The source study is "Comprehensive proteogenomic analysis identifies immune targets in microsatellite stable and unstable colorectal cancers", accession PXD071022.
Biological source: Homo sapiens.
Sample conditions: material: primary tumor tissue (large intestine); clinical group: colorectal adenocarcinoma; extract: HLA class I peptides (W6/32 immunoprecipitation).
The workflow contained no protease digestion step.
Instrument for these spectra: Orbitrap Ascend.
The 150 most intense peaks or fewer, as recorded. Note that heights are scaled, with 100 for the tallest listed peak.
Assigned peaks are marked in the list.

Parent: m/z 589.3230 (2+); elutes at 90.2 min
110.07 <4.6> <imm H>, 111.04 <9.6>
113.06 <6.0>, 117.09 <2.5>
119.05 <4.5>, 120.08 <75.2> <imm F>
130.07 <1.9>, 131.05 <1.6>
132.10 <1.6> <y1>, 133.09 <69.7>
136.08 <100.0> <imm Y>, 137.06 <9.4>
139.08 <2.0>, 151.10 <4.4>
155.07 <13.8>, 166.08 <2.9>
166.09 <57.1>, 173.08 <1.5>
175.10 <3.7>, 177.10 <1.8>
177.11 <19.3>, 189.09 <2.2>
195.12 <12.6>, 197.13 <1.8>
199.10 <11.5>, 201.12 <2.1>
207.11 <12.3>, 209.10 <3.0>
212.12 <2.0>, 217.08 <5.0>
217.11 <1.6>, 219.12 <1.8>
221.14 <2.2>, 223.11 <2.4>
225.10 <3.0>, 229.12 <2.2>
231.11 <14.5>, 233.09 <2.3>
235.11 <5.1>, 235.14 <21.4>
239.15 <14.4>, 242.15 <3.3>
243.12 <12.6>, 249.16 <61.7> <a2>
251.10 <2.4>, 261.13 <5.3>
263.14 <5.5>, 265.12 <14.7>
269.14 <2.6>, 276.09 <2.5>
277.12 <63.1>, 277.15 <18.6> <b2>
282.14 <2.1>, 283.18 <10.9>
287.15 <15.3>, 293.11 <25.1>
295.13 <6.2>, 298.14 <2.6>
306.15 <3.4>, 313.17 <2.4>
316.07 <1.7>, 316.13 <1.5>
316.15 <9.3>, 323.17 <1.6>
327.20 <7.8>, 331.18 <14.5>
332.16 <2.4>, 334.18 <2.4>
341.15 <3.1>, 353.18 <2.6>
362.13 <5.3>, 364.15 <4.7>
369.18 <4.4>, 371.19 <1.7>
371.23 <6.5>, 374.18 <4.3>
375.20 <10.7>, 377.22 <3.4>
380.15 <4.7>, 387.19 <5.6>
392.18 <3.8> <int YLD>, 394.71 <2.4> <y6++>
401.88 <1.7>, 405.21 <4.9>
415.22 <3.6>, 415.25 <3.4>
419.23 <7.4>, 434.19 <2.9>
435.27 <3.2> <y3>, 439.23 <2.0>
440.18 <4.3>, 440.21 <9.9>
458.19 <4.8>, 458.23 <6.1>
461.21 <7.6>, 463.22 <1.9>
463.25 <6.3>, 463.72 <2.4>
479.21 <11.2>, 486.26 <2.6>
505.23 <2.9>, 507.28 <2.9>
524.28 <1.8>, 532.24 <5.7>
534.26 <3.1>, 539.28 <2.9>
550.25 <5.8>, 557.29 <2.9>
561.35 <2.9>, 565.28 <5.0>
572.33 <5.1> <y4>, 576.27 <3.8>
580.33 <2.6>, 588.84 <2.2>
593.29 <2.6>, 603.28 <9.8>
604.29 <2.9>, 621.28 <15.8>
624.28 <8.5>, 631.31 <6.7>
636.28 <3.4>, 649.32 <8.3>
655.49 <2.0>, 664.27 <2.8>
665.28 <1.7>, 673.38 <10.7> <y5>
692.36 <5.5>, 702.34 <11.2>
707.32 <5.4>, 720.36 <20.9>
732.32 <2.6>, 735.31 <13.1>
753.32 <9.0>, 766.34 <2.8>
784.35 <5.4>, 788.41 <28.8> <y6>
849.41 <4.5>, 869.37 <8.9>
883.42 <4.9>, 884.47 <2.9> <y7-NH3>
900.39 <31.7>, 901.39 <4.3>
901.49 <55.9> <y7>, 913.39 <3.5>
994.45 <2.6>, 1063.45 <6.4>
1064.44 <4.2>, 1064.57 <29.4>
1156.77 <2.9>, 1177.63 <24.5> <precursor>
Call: IYLDTHFRL
Chance of being right: 99%
Elemental formula: C56H84N14O14; Theoretical neutral mass: 1176.6291 Da; Error: +2.0 ppm; Intensity explained: 29%; Cleavages seen: 6 of 8; Order not fixed by the main ion series: I1-Y2, F7-R8